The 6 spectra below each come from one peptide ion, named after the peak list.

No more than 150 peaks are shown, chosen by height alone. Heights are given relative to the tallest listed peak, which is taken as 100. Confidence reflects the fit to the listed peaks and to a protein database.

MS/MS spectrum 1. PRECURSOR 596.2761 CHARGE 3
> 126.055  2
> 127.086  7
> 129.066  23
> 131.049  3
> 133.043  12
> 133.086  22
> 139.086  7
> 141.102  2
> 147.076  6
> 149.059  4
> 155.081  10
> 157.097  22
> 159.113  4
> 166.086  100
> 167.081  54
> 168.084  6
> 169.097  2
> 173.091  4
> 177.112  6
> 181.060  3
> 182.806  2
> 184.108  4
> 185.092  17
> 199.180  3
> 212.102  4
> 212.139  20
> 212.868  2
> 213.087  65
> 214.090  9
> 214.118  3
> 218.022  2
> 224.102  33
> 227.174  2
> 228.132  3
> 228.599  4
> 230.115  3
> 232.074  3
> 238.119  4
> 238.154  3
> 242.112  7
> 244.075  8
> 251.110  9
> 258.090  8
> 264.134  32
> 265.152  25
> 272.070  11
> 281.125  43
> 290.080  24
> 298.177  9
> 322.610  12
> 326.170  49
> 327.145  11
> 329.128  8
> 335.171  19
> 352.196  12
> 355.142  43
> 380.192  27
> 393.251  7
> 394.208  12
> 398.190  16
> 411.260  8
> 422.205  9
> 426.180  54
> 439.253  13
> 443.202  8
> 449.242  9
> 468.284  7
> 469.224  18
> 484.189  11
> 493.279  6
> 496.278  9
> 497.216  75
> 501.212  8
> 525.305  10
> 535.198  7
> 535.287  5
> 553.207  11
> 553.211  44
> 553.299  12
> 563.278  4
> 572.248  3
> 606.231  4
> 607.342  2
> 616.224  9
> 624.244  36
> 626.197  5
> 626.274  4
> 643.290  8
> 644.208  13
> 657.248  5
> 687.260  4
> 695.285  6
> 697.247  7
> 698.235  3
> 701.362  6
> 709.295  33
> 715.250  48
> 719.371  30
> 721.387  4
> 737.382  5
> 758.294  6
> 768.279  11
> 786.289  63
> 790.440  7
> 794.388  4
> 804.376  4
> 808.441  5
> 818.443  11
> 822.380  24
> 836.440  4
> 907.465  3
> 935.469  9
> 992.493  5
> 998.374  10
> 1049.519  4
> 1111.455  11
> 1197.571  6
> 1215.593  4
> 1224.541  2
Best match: EC[Carbamidomethyl]PPC[Carbamidomethyl]AAPDLLGGPSVF, 99%
Peak annotations:
166.086,y1
497.216,internal PPC[Carbamidomethyl]AA
786.289,b7
426.180,internal PPC[Carbamidomethyl]A
326.170,internal PDL
715.250,b6
355.142,internal C[Carbamidomethyl]PP
224.102,internal GPS-H2O
265.152,y2
290.080,b2
644.208,b5
439.253,internal PDLL
553.299,internal PDLLGG
133.043,imm(C(cam))
1111.455,b10
768.279,b7-H2O
484.189,b4
272.070,b2-H2O
998.374,b9
449.242,y4
616.224,a5
496.278,internal PDLLG
329.128,internal PC[Carbamidomethyl]A
242.112,internal GPS
697.247,b6-H2O
758.294,a7
626.197,b5-H2O
687.260,a6
212.102,internal GGP
563.278,y6
228.132,internal LGG
1224.541,b11

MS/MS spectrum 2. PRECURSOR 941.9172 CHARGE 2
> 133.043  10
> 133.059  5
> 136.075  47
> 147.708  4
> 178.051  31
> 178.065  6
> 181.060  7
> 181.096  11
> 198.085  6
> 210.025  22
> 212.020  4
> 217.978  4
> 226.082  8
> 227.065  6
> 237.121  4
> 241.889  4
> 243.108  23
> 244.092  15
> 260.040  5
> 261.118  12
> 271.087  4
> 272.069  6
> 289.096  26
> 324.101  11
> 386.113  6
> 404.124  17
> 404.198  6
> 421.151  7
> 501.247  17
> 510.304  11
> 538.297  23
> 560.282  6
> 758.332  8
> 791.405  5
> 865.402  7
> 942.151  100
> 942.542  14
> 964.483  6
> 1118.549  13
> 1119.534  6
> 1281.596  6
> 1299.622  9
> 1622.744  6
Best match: ISSLHPDDVATYYC[Carbamidomethyl]QN, 90%
Peak annotations:
136.075,imm(Y)
538.297,b5
243.108,y2-H2O
404.124,y3-NH3
244.092,y2-NH3
1118.549,b11-H2O
261.118,y2
510.304,a5
133.043,imm(C(cam))
1299.622,b12
865.402,b8
421.151,y3
1281.596,b12-H2O
964.483,b9
1622.744,b14
133.059,y1

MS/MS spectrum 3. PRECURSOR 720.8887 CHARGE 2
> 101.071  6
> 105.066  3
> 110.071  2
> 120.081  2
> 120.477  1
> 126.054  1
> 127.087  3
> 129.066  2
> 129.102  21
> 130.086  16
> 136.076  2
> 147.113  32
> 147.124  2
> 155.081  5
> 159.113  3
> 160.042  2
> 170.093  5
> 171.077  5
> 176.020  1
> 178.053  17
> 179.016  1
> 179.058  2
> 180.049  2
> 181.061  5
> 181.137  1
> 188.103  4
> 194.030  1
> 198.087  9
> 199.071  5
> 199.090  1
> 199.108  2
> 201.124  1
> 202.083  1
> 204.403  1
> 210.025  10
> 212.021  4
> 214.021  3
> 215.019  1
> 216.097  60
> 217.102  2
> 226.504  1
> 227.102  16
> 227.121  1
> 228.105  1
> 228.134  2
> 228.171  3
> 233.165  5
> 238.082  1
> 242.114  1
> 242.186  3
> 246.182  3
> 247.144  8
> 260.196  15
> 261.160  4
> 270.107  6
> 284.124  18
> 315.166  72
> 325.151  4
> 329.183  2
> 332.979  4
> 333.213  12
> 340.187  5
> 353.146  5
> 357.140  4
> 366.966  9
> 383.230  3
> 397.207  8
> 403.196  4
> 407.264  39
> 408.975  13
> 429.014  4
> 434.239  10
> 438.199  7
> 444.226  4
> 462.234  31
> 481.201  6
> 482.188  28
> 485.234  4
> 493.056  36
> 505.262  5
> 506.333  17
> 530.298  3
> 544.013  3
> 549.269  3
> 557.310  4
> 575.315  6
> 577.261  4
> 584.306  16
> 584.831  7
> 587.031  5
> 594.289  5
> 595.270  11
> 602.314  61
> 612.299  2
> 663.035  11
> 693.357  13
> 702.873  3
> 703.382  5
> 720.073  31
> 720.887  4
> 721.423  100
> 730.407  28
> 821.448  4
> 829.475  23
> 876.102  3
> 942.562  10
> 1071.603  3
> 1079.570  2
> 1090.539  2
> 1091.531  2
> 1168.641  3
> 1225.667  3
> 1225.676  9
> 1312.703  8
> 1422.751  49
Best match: QSGPELVKPGDSVK, 99%
Peak annotations:
602.314,y6
216.097,b2
147.113,y1
730.407,y7
482.188,b5-NH3
829.475,y8
129.102,y1-H2O
284.124,internal GPE
227.102,internal PE
130.086,y1-NH3
584.306,y6-H2O
693.357,b7-H2O
333.213,y3
595.270,b6-NH3
942.562,y9
1225.676,y12
198.087,b2-H2O
1312.703,y13
397.207,internal GPEL
584.831,y11++
270.107,internal PGD
481.201,b5-H2O
101.071,a1
199.071,b2-NH3
155.081,internal GP
594.289,b6-H2O
353.146,b4-NH3
505.262,y5
340.187,internal PEL
188.103,a2
821.448,b8-H2O
357.140,internal PGDS
720.887,p++
246.182,y2
228.171,y2-H2O
1071.603,y10
127.087,internal GP-CO
612.299,b6
1090.539,b11-H2O
199.108,internal PE-CO
217.102,b2 isotope
242.114,internal SGP
199.090,b2-H2O isotope
228.105,internal PE isotope

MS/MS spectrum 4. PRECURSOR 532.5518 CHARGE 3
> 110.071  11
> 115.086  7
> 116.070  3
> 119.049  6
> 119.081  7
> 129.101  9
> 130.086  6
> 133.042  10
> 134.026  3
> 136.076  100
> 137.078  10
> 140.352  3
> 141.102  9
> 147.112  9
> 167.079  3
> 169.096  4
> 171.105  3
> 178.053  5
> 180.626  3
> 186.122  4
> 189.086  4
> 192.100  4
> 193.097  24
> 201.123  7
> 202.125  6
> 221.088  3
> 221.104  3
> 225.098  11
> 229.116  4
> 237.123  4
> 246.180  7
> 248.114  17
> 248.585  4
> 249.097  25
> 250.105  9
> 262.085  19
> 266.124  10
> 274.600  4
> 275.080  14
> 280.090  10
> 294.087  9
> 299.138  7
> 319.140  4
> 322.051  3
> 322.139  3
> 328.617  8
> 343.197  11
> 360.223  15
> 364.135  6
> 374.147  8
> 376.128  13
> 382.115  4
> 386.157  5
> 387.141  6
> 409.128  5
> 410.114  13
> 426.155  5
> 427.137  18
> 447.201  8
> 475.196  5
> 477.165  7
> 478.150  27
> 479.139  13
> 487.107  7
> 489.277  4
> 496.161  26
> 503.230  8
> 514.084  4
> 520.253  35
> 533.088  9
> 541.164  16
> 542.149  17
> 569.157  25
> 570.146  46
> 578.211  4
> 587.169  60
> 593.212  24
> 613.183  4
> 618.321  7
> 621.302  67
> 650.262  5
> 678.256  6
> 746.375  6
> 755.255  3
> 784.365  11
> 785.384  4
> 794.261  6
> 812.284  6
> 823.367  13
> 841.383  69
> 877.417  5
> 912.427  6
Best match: Q[Deamidated]HC[Carbamidomethyl]C[Carbamidomethyl]PAGYTC[Carbamidomethyl]NVK, 98%
Peak annotations:
136.076,imm(Y)
841.383,y7
621.302,y5
587.169,b4
570.146,b4-NH3
520.253,y4
249.097,b2-H2O
569.157,b4-H2O
262.085,internal TC[Carbamidomethyl]
427.137,b3
360.223,y3
275.080,internal C[Carbamidomethyl]N
410.114,b3-NH3
823.367,y7-H2O
376.128,internal TC[Carbamidomethyl]N
110.071,imm(H)
343.197,y3-NH3
784.365,y6
137.078,imm(Y) isotope
133.042,imm(C(cam))
129.101,y1-H2O
294.087,b4++
147.112,y1
141.102,internal PA-CO
503.230,y4-NH3
374.147,internal C[Carbamidomethyl]NV
246.180,y2
794.261,b7-H2O
812.284,b7
912.427,y8
130.086,y1-NH3
409.128,b3-H2O
475.196,internal TC[Carbamidomethyl]NV
650.262,internal PAGYTC[Carbamidomethyl]
169.096,internal PA
755.255,b6
322.139,internal GYT

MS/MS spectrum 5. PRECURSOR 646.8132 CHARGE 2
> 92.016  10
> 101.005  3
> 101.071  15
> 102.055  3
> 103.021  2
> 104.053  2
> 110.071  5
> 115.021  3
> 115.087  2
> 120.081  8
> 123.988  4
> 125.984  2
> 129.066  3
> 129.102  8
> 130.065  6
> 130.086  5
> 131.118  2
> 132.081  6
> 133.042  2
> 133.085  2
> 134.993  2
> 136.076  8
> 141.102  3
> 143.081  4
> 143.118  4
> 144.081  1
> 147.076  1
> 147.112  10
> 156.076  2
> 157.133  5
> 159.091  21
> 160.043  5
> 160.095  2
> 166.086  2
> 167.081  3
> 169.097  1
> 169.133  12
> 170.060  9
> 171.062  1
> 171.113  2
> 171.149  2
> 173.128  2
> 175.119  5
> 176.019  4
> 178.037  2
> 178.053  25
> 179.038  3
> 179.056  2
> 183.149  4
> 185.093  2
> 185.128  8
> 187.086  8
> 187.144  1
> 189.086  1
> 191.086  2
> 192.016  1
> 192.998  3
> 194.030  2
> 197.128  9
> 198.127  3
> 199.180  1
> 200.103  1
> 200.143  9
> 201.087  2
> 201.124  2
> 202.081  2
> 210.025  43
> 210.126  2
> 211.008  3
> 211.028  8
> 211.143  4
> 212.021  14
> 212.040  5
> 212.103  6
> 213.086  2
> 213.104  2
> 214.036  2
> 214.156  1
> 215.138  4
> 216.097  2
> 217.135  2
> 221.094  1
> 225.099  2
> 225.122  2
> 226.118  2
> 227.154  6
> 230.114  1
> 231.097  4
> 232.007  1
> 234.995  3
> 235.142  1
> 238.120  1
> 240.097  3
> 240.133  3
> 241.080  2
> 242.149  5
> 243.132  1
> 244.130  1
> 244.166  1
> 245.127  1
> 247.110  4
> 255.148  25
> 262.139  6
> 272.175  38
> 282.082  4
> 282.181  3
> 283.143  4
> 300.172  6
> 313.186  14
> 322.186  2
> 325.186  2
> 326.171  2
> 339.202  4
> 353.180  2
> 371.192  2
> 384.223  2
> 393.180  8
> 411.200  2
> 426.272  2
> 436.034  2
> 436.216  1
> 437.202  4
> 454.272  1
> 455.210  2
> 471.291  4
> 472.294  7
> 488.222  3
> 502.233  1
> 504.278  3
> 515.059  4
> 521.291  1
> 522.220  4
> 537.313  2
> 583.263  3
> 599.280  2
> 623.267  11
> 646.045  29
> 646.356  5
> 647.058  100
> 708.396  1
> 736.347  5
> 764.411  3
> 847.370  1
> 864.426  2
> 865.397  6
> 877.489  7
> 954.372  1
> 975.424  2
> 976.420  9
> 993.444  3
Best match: WIQEITEMDK, 99%
Peak annotations:
272.175,a2
159.091,imm(W)
101.071,imm(Q)
623.267,y5
147.112,y1
976.420,y8-NH3
129.102,y1-H2O
393.180,y3
262.139,y2
865.397,y7
300.172,b2
736.347,y6
130.086,y1-NH3
522.220,y4
993.444,y8
488.222,y8-H2O++
102.055,imm(E)
371.192,internal IQE
160.095,imm(W) isotope
411.200,b3-NH3
353.180,internal IQE-H2O
104.053,imm(M)
847.370,y7-H2O
244.130,y2-H2O

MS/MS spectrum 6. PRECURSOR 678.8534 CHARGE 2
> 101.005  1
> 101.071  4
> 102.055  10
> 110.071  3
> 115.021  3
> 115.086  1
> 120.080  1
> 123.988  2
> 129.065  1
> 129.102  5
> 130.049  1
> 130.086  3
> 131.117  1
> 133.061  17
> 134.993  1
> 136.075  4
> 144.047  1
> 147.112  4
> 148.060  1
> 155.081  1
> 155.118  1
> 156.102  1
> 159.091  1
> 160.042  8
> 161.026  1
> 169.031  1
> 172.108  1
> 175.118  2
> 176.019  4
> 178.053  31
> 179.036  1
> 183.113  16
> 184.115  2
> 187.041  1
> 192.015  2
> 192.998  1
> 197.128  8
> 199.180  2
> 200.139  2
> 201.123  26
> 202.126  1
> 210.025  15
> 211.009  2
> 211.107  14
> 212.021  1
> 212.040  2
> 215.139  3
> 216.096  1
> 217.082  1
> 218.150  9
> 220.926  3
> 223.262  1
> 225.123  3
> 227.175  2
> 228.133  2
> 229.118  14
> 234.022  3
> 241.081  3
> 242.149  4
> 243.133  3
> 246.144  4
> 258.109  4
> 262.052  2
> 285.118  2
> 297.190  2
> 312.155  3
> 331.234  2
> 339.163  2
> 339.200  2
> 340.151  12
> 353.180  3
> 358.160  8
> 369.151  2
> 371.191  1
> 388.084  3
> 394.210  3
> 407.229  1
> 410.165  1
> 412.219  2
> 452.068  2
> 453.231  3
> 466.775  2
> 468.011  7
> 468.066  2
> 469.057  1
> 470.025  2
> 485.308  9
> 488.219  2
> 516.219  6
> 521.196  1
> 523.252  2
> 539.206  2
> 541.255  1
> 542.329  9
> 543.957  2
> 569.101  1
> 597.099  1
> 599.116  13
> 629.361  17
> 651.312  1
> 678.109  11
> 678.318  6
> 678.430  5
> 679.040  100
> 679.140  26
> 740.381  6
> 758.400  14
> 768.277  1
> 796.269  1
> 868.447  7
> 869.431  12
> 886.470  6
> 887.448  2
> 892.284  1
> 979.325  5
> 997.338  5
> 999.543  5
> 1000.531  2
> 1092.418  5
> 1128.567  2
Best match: EVQ[Deamidated]LEQSGPQLK, 99%
Peak annotations:
201.123,a2
629.361,y6
211.107,b2-H2O
229.118,b2
340.151,b3-H2O
869.431,y8-NH3
102.055,a1
485.308,y4
542.329,y5
358.160,b3
868.447,y8-H2O
886.470,y8
129.102,y1-H2O
999.543,y9
101.071,imm(Q)
147.112,y1
353.180,internal LEQ-H2O
130.086,y1-NH3
453.231,b4-H2O
339.200,internal PQL
202.126,a2 isotope
371.191,internal LEQ

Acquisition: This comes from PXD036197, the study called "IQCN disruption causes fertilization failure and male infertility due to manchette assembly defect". Sample: Mus musculus. The study examines how loss of the IQ-motif protein IQCN causes sperm head defects and fertilization failure. Calmodulin was immunoprecipitated from testes of wild-type and Iqcn knockout mice (two per group) and co-precipitated proteins were quantified label-free by LC-MS to find calmodulin-binding proteins altered by IQCN loss. Enzymatic digestion was performed using trypsin. MS/MS acquired on Q Exactive HF. The software merged each recognised isotope cluster into one peak at charge 1.